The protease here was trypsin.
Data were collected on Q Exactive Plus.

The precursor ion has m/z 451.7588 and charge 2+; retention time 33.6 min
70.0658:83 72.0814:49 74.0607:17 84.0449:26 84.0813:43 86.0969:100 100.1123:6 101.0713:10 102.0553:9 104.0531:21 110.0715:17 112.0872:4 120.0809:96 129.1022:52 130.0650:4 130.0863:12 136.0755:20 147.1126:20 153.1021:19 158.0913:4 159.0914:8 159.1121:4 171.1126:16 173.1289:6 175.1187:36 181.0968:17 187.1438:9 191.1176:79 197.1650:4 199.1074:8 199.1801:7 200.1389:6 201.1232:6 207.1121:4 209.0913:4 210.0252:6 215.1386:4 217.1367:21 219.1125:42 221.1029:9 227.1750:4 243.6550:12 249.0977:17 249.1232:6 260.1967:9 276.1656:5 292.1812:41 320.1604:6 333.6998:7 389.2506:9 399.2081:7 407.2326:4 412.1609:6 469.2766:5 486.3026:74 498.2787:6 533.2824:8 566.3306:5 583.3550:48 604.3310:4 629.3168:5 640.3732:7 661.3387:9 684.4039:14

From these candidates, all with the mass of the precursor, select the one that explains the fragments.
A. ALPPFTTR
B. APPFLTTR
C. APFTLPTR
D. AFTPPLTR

D, AFTPPLTR.

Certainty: 99%
What each peak is:
86.10  imm(L/I)
120.08  imm(F)
70.07  imm(P)
191.12  a2
486.30  y4
583.36  y5
219.11  b2
292.18  y5++
175.12  y1
74.06  imm(T)
181.10  internal TP-H2O
171.11  internal TP-CO
684.40  y6
243.66  y4++
187.14  internal LT-CO
389.25  y3
199.11  internal TP
333.70  y6-H2O++
249.12  internal FT
320.16  b3
276.17  y2
469.28  y4-NH3
566.33  y5-NH3
158.09  y1-NH3
112.09  imm(R-NH3)
215.14  internal LT
407.23  y7-H2O++